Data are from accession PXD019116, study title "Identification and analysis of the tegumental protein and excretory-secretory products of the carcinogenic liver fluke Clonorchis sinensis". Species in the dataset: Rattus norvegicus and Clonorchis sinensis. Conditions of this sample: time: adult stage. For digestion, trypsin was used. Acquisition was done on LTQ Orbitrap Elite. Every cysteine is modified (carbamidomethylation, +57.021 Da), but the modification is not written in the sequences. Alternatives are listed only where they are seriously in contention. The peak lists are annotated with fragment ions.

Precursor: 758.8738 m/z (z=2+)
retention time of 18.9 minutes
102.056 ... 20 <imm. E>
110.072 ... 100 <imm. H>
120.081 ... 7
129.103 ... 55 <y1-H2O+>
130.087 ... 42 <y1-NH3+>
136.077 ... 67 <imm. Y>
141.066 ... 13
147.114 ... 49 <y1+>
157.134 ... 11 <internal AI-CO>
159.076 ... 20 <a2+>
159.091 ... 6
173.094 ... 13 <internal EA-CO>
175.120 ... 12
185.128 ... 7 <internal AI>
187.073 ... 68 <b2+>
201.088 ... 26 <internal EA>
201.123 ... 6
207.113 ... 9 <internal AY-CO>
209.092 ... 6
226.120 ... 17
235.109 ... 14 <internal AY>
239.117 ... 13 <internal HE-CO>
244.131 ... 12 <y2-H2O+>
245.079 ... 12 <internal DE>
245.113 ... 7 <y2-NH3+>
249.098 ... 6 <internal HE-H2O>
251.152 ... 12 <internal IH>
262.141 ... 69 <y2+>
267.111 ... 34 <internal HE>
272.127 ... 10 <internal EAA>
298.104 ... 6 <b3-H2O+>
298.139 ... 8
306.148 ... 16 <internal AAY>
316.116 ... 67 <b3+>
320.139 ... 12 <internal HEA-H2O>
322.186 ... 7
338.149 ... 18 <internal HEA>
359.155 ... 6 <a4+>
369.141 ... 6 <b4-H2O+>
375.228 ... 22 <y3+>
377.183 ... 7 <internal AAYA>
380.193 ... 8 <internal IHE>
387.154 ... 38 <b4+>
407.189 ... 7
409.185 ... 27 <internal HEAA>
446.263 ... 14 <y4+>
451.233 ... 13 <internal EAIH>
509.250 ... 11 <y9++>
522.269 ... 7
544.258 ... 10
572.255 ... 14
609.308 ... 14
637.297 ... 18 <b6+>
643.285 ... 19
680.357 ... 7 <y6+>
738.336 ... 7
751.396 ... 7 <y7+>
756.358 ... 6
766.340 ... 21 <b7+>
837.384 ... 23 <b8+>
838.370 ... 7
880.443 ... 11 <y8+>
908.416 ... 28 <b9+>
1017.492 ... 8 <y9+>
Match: ADEAIHEAAYALDK
Probability: 0.99
Runners-up: none close
Molecular formula: C66H101N17O24; Precursor error: +8.2 ppm; Share of listed intensity explained: 86%; Bonds covered: 12 of 13; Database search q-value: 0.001; From protein: Dynein light chain (CSKR_102064, A0A8T1MYU2); Location: 18-31; Neutral mass: 1515.733 Da; Specificity: one end was not made by the enzyme